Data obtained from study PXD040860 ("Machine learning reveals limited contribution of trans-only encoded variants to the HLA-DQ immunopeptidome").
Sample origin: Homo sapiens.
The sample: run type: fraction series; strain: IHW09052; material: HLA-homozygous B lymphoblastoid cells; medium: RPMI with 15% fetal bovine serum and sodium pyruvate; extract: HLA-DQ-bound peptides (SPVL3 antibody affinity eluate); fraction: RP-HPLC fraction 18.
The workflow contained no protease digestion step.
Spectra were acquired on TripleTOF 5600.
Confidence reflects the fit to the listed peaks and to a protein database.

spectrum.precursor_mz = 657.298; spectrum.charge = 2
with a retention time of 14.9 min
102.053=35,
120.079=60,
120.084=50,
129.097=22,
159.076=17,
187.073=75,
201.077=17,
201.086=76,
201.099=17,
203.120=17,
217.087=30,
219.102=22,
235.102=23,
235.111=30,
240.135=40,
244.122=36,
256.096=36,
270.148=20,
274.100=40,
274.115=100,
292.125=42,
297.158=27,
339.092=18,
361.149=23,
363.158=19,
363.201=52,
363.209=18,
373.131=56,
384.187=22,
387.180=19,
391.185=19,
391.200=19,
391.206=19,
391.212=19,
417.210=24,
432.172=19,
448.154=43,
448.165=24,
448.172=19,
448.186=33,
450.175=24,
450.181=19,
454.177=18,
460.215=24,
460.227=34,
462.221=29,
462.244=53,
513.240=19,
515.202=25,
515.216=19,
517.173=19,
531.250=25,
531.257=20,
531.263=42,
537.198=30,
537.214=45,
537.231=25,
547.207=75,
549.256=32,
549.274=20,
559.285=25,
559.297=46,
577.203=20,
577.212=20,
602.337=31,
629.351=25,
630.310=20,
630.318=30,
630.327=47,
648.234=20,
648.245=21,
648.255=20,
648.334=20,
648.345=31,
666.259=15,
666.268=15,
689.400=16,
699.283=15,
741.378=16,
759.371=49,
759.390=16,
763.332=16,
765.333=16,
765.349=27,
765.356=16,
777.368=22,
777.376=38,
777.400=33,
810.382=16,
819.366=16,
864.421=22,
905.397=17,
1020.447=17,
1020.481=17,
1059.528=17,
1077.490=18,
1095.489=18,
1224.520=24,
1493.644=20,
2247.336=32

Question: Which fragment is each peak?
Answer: y2 = 219.102 | y4 = 363.158 | y5 = 450.181 | y6 = 537.214 | y7 = 666.259 | y8 = 765.333 | b2 = 235.111 | b3 = 292.125 | b4 = 391.200 | b5 = 462.244 | b6 = 549.274 | b7 = 648.334 | b8 = 777.376 | b9 = 864.421 | b12 = 1095.489 | b13 = 1224.520 | y2-18 = 201.086 | y5-18 = 432.172 | y7-18 = 648.245 | y10-18 = 905.397 | b3-18 = 274.115 | b6-18 = 531.257 | b7-18 = 630.327 | b8-18 = 759.371 | b11-18 = 1020.447 | b12-18 = 1077.490 | a4 = 363.201 | internal SGE-18 = 256.096 | internal SGE = 274.100 | imm E = 102.053 | imm F = 120.079

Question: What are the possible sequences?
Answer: FSGVASVESSSGEA
Probability: 0.99
Next best: none close

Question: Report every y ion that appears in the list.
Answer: y2, y4, y5, y6, y7 and y8.